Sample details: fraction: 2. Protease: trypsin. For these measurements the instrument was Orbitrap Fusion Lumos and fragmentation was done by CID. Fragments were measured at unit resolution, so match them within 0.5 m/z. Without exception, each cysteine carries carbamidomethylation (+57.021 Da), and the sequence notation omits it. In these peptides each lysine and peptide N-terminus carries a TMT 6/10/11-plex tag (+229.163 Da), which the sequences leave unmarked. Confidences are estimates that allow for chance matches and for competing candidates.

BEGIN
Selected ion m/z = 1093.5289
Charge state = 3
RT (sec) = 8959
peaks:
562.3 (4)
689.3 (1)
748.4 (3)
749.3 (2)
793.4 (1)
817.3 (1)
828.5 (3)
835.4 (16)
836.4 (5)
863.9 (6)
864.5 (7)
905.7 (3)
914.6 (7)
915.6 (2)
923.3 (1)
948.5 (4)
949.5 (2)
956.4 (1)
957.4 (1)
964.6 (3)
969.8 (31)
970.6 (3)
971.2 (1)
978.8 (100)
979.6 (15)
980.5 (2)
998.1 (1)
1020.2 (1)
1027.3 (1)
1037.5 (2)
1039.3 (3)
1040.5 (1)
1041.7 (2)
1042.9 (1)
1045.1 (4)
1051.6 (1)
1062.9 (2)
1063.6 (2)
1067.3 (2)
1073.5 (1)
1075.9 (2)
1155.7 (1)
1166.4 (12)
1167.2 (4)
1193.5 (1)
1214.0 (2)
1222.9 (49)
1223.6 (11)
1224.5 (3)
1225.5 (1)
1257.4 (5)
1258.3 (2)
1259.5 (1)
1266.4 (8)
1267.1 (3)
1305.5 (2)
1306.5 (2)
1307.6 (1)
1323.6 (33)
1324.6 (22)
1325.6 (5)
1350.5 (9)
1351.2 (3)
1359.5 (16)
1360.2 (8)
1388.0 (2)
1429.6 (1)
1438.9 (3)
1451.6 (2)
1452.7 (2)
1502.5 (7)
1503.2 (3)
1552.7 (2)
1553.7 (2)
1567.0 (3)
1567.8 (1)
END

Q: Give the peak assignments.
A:
mz,ion
562.3,y5
748.4,y6
835.4,y7
948.5,y8
1323.6,y11
1451.6,y12
828.5,b12^2+
863.9,b13^2+
914.6,b14^2+
978.8,b15^2+
1166.4,b18^2+
1222.9,b19^2+
1266.4,b20^2+
1359.5,b21^2+
1388.0,b22^2+
1502.5,b24^2+
905.7,b14-H2O^2+
969.8,b15-H2O^2+
1350.5,b21-H2O^2+
749.3,y6 iso1
836.4,y7 iso1
949.5,y8 iso1
1324.6,y11 iso1
1452.7,y12 iso1

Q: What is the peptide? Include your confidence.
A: EVVQELIDEYHAATQPDYISWGTQEQ (very strong)

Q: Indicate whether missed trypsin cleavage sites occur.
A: It has none.

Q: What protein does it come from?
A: Tubulin gamma-2 chain (TUBG2, Q9NRH3), residues 426 to 451.

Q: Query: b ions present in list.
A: b12, b13, b14, b15, b18, b19, b20, b21, b22 and b24.

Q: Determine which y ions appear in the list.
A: y5, y6, y7, y8, y11 and y12.